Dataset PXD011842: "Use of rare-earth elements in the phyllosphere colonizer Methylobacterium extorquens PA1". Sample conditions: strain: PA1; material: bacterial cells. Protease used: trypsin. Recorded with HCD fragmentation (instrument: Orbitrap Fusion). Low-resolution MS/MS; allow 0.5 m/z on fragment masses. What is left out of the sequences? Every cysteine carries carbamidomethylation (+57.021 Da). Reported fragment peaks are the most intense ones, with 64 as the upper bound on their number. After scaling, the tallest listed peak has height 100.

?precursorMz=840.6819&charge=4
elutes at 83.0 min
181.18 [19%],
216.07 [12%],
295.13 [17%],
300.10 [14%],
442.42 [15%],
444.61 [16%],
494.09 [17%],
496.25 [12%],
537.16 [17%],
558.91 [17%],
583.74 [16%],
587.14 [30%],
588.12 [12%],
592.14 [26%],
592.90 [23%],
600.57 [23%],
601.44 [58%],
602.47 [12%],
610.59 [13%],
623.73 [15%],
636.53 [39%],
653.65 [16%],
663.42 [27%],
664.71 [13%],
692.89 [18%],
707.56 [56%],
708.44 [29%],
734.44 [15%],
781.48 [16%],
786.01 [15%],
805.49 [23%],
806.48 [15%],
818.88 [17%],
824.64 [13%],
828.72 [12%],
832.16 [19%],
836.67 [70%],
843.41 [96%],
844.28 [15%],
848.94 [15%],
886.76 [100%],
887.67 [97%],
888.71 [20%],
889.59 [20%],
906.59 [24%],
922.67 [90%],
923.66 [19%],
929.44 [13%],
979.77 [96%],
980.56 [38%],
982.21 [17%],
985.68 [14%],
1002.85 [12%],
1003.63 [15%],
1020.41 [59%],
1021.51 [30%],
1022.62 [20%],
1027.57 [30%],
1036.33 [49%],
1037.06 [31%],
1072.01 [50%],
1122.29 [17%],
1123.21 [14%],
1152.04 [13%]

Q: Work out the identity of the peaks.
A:
mz,ion
653.65,y(18)^3
663.42,b(6)
707.56,y(12)^2
734.44,b(7)
786.01,b(16)-H2O^2
805.49,b(8)
886.76,y(16)^2
906.59,b(9)
979.77,y(18)^2
1003.63,b(10)-NH3
1020.41,b(10)
1021.51,b(10)+i
1036.33,y(19)^2
1072.01,y(20)^2
1122.29,y(21)^2

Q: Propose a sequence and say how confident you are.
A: {"(pyro)-QIAMHVAATNPTALDASGVDQAVVERESNILR": 0.99}

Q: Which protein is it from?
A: Elongation factor Ts (tsf, A9W4G4), residues 188 to 219.

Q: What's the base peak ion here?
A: m/z 886.76 is due to y(16)^2, that is, the last 16 residues (SGVDQAVVERESNILR), charge 2+.

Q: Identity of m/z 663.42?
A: Identity of m/z 663.42: b(6) - the first 6 residues (QIAMHV), charge 1+.